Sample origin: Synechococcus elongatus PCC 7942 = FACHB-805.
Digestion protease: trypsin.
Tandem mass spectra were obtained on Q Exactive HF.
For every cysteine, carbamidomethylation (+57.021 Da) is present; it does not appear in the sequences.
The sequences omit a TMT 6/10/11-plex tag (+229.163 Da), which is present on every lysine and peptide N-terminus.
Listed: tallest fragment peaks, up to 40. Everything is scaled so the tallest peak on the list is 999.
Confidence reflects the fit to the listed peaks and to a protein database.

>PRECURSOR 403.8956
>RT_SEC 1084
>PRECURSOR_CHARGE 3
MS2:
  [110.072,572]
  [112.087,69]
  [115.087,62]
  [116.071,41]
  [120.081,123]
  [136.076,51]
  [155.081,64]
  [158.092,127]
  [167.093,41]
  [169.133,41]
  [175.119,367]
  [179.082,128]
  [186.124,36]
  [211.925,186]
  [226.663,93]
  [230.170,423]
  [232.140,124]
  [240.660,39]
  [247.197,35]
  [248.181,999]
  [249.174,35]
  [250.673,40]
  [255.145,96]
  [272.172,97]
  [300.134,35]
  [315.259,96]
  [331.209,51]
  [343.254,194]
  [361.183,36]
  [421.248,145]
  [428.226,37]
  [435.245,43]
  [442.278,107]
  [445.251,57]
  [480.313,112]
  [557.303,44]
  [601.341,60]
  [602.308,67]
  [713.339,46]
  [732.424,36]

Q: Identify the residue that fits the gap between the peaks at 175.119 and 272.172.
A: The gap comes to 97.053. The residue that fits is proline (P), residue mass 97.053.

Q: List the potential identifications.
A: {"IHQCGLPR": "99%"}

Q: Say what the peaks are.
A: 110.072 imm(H), 230.170 intact tag, 175.119 y1, 343.254 b1, 158.092 y1-NH3, 480.313 b2, 442.278 y4, 272.172 y2, 315.259 a1, 255.145 y2-NH3, 112.087 imm(R-NH3), 602.308 y5, 713.339 y6-NH3, 240.660 b2²⁺

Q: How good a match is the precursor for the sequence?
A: Using the theoretical m/z of 403.8956, one obtains an error of -0.1 ppm.

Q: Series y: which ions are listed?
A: y1, y2, y4 and y5.

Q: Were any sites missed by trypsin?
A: Zero missed sites.

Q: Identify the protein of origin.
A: DNA-directed RNA polymerase subunit gamma (rpoC1, P42079), residues 369 to 376; the same sequence is also encoded elsewhere (other genes: 1).